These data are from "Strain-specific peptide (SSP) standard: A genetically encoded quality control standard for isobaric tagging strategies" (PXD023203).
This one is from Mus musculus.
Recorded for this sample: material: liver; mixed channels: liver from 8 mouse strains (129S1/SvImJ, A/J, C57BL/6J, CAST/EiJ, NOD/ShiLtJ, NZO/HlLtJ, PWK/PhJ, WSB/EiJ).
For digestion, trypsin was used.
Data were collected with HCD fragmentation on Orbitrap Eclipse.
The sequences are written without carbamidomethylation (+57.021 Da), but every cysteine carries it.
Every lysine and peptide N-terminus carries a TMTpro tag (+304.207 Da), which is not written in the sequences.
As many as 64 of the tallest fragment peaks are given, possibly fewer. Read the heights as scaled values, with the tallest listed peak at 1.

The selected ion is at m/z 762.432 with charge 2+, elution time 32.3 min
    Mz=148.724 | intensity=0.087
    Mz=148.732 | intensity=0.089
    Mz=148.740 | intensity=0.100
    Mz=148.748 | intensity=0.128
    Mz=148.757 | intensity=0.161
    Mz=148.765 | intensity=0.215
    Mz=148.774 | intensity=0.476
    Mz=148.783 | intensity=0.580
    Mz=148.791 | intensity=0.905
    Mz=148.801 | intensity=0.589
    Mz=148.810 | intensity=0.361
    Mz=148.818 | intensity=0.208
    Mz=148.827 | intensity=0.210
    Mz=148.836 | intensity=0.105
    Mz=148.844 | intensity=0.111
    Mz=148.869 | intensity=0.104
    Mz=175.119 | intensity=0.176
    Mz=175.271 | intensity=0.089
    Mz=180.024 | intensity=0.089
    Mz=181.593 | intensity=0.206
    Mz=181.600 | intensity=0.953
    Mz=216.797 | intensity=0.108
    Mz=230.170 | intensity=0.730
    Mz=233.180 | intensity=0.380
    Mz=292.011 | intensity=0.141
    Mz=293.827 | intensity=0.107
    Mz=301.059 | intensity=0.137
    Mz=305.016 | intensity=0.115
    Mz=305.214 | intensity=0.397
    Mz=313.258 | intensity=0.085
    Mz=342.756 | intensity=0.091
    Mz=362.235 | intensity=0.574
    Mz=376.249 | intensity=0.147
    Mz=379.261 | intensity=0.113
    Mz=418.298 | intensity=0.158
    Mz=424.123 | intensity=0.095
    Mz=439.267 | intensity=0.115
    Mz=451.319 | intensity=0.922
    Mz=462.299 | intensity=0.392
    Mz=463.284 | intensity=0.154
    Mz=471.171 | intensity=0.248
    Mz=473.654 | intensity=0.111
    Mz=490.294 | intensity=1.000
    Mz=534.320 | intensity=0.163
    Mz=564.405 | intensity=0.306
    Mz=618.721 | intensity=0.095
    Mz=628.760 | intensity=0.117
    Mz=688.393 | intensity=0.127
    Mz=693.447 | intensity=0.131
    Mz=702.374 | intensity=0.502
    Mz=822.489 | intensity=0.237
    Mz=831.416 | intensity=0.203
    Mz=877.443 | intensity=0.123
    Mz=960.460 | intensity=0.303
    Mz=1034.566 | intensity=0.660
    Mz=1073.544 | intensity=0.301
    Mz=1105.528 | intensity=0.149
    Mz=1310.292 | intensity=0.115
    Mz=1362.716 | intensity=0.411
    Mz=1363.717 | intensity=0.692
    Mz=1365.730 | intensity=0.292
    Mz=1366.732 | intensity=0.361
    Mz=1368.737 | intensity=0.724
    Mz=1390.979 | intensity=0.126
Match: GQPDEELK (80%)
Marked peaks: 305.21 -> whole tag; 362.24 -> b1; 451.32 -> y1; 462.30 -> a2; 471.17 -> PDEE internal; 490.29 -> b2; 564.41 -> y2; 693.45 -> y3; 702.37 -> b4; 822.49 -> y4; 831.42 -> b5; 960.46 -> b6; 1034.57 -> y6; 1073.54 -> b7